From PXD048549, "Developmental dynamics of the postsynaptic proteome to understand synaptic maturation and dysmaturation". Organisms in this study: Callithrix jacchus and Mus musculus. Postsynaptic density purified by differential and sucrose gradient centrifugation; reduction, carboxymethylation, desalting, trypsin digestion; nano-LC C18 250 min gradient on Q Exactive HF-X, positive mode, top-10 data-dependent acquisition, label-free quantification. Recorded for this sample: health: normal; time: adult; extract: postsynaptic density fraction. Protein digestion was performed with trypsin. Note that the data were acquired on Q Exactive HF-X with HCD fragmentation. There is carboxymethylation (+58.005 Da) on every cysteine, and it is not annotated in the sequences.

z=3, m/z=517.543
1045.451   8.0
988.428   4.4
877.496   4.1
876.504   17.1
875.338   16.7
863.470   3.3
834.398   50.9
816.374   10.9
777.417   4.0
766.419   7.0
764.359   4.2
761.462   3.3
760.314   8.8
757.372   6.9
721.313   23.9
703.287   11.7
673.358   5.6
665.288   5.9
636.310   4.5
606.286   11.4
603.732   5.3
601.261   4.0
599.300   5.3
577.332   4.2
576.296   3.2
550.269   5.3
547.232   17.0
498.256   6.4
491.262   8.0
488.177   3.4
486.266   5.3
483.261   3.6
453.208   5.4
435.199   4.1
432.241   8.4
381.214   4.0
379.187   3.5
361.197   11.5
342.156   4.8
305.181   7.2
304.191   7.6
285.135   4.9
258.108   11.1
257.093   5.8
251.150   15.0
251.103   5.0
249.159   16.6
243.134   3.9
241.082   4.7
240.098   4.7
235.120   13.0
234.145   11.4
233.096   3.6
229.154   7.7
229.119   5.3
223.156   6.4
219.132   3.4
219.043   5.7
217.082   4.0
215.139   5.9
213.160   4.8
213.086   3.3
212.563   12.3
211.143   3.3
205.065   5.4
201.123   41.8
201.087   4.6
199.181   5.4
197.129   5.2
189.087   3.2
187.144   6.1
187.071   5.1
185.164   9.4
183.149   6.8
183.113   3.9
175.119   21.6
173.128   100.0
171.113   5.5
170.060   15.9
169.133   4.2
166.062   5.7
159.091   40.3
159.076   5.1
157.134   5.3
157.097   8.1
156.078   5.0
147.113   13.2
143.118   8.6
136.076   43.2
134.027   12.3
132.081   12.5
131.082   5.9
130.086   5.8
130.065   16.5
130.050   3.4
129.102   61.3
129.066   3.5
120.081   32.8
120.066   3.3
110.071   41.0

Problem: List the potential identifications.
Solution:
- WSACGLDCTHWR, 0.99

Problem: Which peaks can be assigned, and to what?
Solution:
110.071  immonium H
159.091  immonium W
175.119  y1+
361.197  y2+
498.256  y3+
599.300  y4+
603.732  y9++
760.314  y5+
875.338  y6+
988.428  y7+
1045.451  y8+
Probable second peptide in the scan: SLLDDWASK (2+, m/z 517.76): y1+ 147.113, b2+ 201.123, y2+ 234.145, y3+ 305.181, y4+ 491.262, y5+ 606.286, y6+ 721.313, y7+ 834.398